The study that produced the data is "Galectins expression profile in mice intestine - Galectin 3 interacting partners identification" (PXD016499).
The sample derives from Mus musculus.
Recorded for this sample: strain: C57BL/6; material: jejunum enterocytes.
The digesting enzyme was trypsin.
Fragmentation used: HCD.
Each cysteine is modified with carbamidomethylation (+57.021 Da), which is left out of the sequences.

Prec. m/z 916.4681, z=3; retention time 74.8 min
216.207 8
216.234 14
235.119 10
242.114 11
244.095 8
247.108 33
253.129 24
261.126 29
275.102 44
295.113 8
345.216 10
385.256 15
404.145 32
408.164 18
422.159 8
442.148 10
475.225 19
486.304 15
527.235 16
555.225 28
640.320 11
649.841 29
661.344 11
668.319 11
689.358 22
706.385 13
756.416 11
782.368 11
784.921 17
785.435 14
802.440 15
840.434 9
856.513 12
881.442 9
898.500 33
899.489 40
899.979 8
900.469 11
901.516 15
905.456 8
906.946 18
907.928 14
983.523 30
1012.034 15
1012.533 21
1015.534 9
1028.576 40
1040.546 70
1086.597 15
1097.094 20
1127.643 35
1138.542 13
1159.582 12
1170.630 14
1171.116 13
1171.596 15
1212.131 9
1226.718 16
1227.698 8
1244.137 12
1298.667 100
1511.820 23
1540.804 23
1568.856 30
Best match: IM[Oxidation]M[Oxidation]FIGGPATQGPGMVVGDELKTPIR
ID confidence: 99%
Modifications: oxidation on M2 and oxidation on M3
Calculated mass: 2746.3856 Da
Precursor error: -1.1 ppm
Intensity explained: 47%
Cleavages seen: 15 of 25
Taxon: Mus musculus
Precursor neutral mass: 2746.382 Da
Stretches of unproven order: I1-M2, P8-A9, T10-Q11, P13-M15, G18-D19, E20-K22, P24-R26
Peak labels: 385.26 y3+, 486.30 y4+, 856.51 y7+, 1028.58 y9+, 1127.64 y10+, 1226.72 y11+, 1511.82 y14+, 756.42 y14++, 1568.86 y15+, 784.92 y15++, 899.49 y17++, 983.52 y19++, 1012.03 y20++, 1040.55 y21++, 1097.09 y22++, 1170.63 y23++, 1244.14 y24++, 261.13 b2+, 408.16 b3+, 555.23 b4+, 668.32 b5+, 782.37 b7+, 840.43 y16-NH3++, 527.24 a4+, 640.32 a5+, 295.11 internal M[Oxidation]F, 442.15 internal M[Oxidation]M[Oxidation]F, 1012.53 y20++ isotope